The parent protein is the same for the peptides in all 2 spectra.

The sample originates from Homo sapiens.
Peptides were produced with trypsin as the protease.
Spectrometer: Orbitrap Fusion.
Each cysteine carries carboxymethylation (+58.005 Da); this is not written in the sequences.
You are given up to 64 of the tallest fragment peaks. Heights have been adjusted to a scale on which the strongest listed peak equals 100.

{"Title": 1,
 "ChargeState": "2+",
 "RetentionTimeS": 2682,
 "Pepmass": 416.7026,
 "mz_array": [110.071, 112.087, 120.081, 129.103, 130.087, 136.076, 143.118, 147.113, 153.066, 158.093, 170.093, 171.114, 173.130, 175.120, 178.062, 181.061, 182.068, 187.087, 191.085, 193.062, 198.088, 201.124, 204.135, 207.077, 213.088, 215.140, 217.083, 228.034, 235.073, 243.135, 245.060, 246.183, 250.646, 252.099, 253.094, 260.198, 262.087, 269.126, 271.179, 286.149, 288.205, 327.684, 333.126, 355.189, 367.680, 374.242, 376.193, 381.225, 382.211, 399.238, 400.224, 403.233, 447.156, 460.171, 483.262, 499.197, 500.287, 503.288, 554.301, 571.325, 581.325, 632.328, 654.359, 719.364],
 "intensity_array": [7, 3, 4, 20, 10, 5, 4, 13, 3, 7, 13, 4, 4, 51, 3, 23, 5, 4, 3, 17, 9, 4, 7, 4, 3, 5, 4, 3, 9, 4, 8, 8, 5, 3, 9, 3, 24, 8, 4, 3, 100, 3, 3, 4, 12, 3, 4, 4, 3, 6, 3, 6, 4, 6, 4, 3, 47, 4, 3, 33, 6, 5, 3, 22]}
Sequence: NM[+15.9949]APDLR (confident)
Matched peaks:
175.120  y1+
288.205  y2+
403.233  y3+
500.287  y4+
250.646  y4++
571.325  y5+
262.087  b2+
333.126  b3+
158.093  y1-NH3+
271.179  y2-NH3+
483.262  y4-NH3+
554.301  y5-NH3+
654.359  y6-CH4SO+
198.088  b2-CH4SO+
245.060  b2-NH3+
269.126  b3-CH4SO+
213.088  internal PD
112.087  imm. R-NH3

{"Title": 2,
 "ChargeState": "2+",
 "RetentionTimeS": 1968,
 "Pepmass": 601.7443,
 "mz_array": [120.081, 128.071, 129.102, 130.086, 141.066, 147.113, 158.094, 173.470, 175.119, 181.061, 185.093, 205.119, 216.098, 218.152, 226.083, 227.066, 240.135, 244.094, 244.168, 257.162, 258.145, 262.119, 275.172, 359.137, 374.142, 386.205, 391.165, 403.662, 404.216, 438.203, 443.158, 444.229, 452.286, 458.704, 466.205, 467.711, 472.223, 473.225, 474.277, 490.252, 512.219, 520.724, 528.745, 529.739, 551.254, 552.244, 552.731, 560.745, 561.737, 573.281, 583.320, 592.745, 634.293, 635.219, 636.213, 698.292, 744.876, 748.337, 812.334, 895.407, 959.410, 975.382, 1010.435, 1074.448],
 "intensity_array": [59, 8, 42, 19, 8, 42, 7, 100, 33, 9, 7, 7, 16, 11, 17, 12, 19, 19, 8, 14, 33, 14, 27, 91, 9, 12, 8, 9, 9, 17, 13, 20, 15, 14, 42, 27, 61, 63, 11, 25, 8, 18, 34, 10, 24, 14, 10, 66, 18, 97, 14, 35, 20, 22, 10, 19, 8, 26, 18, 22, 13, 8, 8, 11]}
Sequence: QDFNM[+15.9949]M[+15.9949]EQK (confident)
Matched peaks:
147.113  y1+
275.172  y2+
404.216  y3+
551.254  y4+
698.292  y5+
812.334  y6+
959.410  y7+
1074.448  y8+
244.094  b2+
391.165  b3+
129.102  y1-H2O+
130.086  y1-NH3+
257.162  y2-H2O+
258.145  y2-NH3+
386.205  y3-H2O+
634.293  y5-CH4SO+
748.337  y6-CH4SO+
895.407  y7-CH4SO+
1010.435  y8-CH4SO+
226.083  b2-H2O+
227.066  b2-NH3+
374.142  b3-NH3+
635.219  b5-NH3+
216.098  a2+
592.745  precursor-H2O++
120.081  imm. F

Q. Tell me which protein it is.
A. Alpha-adducin (ADD1, P35611).

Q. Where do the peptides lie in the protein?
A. NMAPDLR (40-46), QDFNMMEQK (47-55).

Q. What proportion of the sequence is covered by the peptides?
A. Residues covered: 16; residues in the protein: 737; coverage: 2%.